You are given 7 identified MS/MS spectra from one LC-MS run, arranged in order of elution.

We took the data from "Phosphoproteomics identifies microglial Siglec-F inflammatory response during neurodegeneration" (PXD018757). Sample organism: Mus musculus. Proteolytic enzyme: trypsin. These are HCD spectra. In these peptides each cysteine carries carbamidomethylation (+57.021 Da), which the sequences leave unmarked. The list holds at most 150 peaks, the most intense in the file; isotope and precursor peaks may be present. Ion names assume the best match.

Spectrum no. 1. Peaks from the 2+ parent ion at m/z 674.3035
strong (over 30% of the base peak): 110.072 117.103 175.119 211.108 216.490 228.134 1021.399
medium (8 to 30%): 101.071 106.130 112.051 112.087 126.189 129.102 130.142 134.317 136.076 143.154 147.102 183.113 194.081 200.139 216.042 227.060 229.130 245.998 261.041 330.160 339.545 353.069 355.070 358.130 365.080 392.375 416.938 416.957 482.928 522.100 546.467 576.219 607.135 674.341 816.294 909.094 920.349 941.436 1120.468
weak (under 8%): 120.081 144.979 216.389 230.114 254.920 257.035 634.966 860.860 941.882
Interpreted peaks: immonium Q = 101.071, immonium R-NH3 = 112.087, immonium Y = 136.076, y1 = 175.119, a2 = 200.139, b2-NH3 = 211.108, immonium Y(ph) = 216.042, b2 = 228.134, y2-NH3 = 229.130, y4 = 576.219, y6-NH3 = 816.294, y7 = 920.349, y8 = 1021.399, y9 = 1120.468
Suggested sequence: VQVTSQEY(ph)SAR (near certain, 98%)
Modified residues: phosphorylation on Y8
Formula: C53H87N16O23P
Calculated mass: 1346.5868 Da
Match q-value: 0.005

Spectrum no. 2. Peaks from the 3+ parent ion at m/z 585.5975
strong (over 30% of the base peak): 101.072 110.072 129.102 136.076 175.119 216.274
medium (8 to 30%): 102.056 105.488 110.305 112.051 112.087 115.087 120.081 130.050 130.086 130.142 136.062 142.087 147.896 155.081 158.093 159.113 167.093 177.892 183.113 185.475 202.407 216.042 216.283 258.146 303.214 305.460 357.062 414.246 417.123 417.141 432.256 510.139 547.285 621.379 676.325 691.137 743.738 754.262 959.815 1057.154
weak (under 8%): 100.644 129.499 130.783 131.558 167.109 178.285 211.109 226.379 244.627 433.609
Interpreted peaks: immonium Q = 101.072, a1 = 102.056, immonium H = 110.072, immonium R-NH3 = 112.087, immonium Y = 136.076, y1-NH3 = 158.093, y1 = 175.119, immonium Y(ph) = 216.042, y2 = 303.214, y3-H2O = 414.246, y3 = 432.256, b3 = 510.139, y4 = 547.285, y5 = 676.325
Suggested sequence: EY(ph)HSVGVQVEDEKR (very likely, 85%)
Modified residues: phosphorylation on Y2
Formula: C71H112N21O29P
Calculated mass: 1753.7672 Da
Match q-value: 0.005

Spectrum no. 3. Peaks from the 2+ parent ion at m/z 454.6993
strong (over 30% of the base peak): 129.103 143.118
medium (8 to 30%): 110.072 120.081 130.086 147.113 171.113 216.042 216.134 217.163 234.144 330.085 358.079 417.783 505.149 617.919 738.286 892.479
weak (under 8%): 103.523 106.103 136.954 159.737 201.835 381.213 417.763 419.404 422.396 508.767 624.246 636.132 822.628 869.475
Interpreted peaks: immonium F = 120.081, y1-H2O = 129.103, y1-NH3 = 130.086, a2 = 143.118, y1 = 147.113, b2 = 171.113, immonium Y(ph) = 216.042, y2-H2O = 216.134, y2 = 234.144, NY(ph)-CO internal = 330.085, NY(ph) internal = 358.079, y3 = 381.213, NY(ph)F internal = 505.149, y4 = 624.246, y5 = 738.286
Suggested sequence: AVNY(ph)FSK (near certain, 99%)
Modified residues: phosphorylation on Y4
Formula: C39H58N9O14P
Calculated mass: 907.3841 Da
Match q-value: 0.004

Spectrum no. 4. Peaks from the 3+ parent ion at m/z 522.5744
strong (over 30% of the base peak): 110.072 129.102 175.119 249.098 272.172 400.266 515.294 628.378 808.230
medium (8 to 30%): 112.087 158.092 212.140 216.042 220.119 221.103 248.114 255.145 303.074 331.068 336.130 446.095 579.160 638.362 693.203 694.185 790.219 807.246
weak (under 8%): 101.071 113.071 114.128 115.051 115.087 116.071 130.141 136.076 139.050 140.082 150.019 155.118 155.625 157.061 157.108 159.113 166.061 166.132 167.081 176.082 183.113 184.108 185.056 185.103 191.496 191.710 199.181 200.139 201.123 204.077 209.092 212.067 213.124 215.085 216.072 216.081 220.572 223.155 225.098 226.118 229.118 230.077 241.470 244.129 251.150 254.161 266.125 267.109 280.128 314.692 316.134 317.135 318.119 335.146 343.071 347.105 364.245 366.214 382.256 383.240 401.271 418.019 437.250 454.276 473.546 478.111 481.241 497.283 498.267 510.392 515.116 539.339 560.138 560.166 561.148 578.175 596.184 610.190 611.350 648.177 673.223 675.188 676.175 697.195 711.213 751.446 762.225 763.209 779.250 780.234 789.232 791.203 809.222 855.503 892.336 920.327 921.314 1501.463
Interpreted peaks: a1 = 101.071, immonium H = 110.072, immonium R-NH3 = 112.087, immonium Y = 136.076, y1-H2O = 157.108, y1-NH3 = 158.092, y1 = 175.119, LD-CO internal = 201.123, immonium Y(ph) = 216.042, HS internal = 225.098, LD internal = 229.118, DN internal = 230.077, DK internal = 244.129, b2-H2O = 248.114, b2-NH3 = 249.098, y2-H2O = 254.161, y2-NH3 = 255.145, b2 = 266.125, y2 = 272.172, SY(ph)-CO internal = 303.074, y5++ = 314.692, SY(ph) internal = 331.068, b3-H2O = 335.146, b3-NH3 = 336.130, b5-H2O++ = 347.105, y3-H2O = 382.256, y3-NH3 = 383.240, y3 = 400.266, y3 isotope = 401.271, SY(ph)D internal = 446.095, y4-H2O = 497.283, y4-NH3 = 498.267, y4 = 515.294, SY(ph)DN internal = 560.138, b4-H2O = 578.175, b4-NH3 = 579.160, b4 = 596.184, y5-NH3 = 611.350, y5 = 628.378, b5-H2O = 693.203, b5-NH3 = 694.185, b5 = 711.213, b6-H2O = 807.246, b6-NH3 = 808.230, y7 = 855.503, b7-H2O = 920.327, b7-NH3 = 921.314
Suggested sequence: QHSY(ph)DNILDKPR (very likely, 90%); QHS(ph)YDNILDKPR (long shot, 5%)
These differ only in where the modification sits.
Modified residues: phosphorylation on Y4
Formula: C64H101N20O24P
Calculated mass: 1564.7035 Da

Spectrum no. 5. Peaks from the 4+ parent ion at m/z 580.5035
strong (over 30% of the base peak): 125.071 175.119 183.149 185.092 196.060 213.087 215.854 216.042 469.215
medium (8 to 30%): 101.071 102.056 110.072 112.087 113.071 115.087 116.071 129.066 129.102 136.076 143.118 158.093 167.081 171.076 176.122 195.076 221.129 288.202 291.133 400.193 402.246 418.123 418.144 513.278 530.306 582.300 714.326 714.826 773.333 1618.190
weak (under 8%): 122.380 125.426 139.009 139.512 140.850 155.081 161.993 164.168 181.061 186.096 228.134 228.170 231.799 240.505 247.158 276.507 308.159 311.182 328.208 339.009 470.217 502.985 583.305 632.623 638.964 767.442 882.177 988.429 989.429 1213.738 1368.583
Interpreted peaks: immonium Q = 101.071, immonium E = 102.056, immonium R-NH3 = 112.087, immonium Y = 136.076, y1-NH3 = 158.093, y1 = 175.119, y1 isotope = 176.122, a2 = 185.092, a2 isotope = 186.096, b2-H2O = 195.076, b2 = 213.087, immonium Y(ph) = 216.042, y2 = 288.202, b3-H2O = 308.159, PGR internal = 311.182, GARD internal = 400.193, y3 = 402.246, y4-NH3 = 513.278, y4 = 530.306, y11++ = 714.326, y5 = 773.333, y7 = 988.429, y7 isotope = 989.429
Suggested sequence: DPLGARDS(ph)PGRESQY(ph)QNLR (very likely, 90%)
Modified residues: phosphorylation on S8 and phosphorylation on Y15
Formula: C89H145N31O38P2
Calculated mass: 2317.9842 Da
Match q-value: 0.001

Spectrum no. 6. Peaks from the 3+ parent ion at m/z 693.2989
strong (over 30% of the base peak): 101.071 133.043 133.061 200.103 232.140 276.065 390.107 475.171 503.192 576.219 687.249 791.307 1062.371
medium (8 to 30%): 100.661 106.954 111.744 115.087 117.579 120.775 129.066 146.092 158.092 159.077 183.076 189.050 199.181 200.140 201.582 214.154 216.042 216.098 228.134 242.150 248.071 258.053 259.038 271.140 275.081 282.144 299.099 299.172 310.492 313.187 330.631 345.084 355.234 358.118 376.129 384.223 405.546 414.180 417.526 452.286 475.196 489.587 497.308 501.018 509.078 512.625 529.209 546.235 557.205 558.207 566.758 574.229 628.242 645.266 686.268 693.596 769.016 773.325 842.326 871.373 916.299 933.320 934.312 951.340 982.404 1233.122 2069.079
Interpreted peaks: immonium Q = 101.071, immonium C(cam) = 133.043, y1-NH3 = 158.092, AQ internal = 200.103, NL-CO internal = 200.140, QL-CO internal = 214.154, immonium Y(ph) = 216.042, SQ internal = 216.098, NL internal = 228.134, y2 = 232.140, QL internal = 242.150, a2 = 248.071, b2-H2O = 258.053, AAQ internal = 271.140, CN internal = 275.081, b2 = 276.065, NLA internal = 299.172, AQL internal = 313.187, TY(ph) internal = 345.084, QLL internal = 355.234, QCS-H2O internal = 358.118, QCS internal = 376.129, LAAQ internal = 384.223, b3 = 390.107, y3 = 475.171, a4 = 475.196, b4 = 503.192, a5 = 546.235, b5-NH3 = 557.205, y4-H2O = 558.207, b5 = 574.229, y4 = 576.219, b6-NH3 = 628.242, b6 = 645.266, y5-H2O = 686.268, y5-NH3 = 687.249, b7 = 773.325, y6 = 791.307, y7-H2O = 933.320, y7-NH3 = 934.312, y7 = 951.340, y8-NH3 = 1062.371
Suggested sequence: DCNLAAQLLQCSQTY(ph)GR (near certain, 99%)
Modified residues: phosphorylation on Y15
Formula: C81H133N26O32PS2
Calculated mass: 2076.8758 Da
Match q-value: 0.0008

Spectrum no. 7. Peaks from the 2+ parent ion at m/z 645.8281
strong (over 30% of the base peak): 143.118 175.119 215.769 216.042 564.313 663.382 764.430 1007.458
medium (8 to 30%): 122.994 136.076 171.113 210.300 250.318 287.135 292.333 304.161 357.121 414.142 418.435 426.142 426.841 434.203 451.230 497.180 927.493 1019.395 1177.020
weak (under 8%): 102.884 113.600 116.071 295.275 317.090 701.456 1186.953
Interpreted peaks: immonium Y = 136.076, a2 = 143.118, b2 = 171.113, y1 = 175.119, immonium Y(ph) = 216.042, y2-NH3 = 287.135, y2 = 304.161, IY(ph) internal = 357.121, GIY(ph) internal = 414.142, y3-NH3 = 434.203, y3 = 451.230, y4 = 564.313, y5 = 663.382, y6 = 764.430, y7 = 1007.458
Suggested sequence: LGIY(ph)TVLFER (near certain, 99%)
Modified residues: phosphorylation on Y4
Formula: C58H92N13O18P
Calculated mass: 1289.6421 Da
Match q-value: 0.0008